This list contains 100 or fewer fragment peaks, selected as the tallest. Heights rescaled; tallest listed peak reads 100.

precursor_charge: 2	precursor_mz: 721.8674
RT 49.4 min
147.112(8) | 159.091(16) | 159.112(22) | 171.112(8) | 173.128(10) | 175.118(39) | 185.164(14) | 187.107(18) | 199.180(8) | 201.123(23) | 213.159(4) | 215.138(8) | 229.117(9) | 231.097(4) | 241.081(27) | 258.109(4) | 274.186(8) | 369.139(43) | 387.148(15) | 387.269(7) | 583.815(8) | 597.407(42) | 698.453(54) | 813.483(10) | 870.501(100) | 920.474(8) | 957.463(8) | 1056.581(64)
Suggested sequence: EEQWGDTPIIVR
Posterior probability: 99%
Chemical formula: C64H99N17O21
Share of listed intensity explained: 78%
Backbone bonds with an ion: 8 of 11
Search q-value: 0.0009
Order taken from the database: E1-Q3, P8-I9
Identified fragments: [(159.09, "imm(W)"), (175.12, "y_1"), (185.16, "internal IV-CO"), (213.16, "internal IV"), (231.10, "a_2"), (241.08, "b_2-H2O"), (258.11, "internal EQ"), (274.19, "y_2"), (369.14, "b_3-H2O"), (387.15, "b_3"), (387.27, "y_3"), (583.82, "y_10-H2O(2+)"), (597.41, "y_5"), (698.45, "y_6"), (813.48, "y_7"), (870.50, "y_8"), (1056.58, "y_9")]

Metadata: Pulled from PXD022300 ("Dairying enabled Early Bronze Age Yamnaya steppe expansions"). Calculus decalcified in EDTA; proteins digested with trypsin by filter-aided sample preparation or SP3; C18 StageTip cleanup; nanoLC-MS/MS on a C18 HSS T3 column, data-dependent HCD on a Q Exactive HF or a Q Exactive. Sample conditions: organism: Homo sapiens; material: dental calculus (ancient). Digest: trypsin. Tandem mass spectra were obtained on Q Exactive HF.